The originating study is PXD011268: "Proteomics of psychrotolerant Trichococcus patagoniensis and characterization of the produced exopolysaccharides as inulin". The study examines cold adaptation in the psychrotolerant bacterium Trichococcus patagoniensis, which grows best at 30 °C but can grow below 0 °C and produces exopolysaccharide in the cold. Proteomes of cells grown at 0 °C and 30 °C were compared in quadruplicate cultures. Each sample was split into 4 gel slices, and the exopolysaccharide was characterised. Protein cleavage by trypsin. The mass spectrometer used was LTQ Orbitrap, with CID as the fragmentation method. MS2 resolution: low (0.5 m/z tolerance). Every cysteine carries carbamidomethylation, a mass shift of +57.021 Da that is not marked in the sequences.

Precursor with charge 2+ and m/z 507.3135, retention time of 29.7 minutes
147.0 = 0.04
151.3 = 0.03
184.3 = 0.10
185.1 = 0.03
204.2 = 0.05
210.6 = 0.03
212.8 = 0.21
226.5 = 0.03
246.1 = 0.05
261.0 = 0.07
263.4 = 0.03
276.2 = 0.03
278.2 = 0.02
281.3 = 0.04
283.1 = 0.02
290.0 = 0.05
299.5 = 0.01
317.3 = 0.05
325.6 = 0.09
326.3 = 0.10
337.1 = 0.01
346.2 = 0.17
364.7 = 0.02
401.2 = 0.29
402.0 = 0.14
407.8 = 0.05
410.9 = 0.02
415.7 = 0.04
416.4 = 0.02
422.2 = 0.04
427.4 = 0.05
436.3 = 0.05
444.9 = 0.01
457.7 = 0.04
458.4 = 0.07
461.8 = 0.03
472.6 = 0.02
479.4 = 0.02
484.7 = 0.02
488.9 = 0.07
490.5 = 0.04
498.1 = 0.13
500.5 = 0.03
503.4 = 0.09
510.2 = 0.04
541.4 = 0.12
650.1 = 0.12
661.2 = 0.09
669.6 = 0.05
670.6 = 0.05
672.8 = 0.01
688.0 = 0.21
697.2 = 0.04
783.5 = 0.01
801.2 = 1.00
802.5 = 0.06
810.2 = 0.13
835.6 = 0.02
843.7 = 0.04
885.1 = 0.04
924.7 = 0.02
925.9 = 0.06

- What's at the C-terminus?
  Lysine, K.

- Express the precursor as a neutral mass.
  Multiplying (m/z − 1.00728) by 2 gives a neutral mass of 1012.612 Da.

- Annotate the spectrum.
  147.0: y1 | 212.8: b2 | 326.3: b3 | 401.2: y7 2+ | 457.7: y8 2+ | 498.1: precursor-H2O 2+ | 541.4: y5 | 688.0: y6 | 697.2: b6 | 801.2: y7 | 810.2: b7

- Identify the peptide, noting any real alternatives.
  VILFSHLGK
Conf.: 99%

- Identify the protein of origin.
  Phosphoglycerate kinase (pgk, A0A2T5IN96), residues 54 to 62.

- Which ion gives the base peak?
  At m/z 801.2: y7, corresponding to the last 7 residues (LFSHLGK), charge 1+.

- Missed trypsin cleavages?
  It has none.

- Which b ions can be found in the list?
  b2, b3, b6 and b7.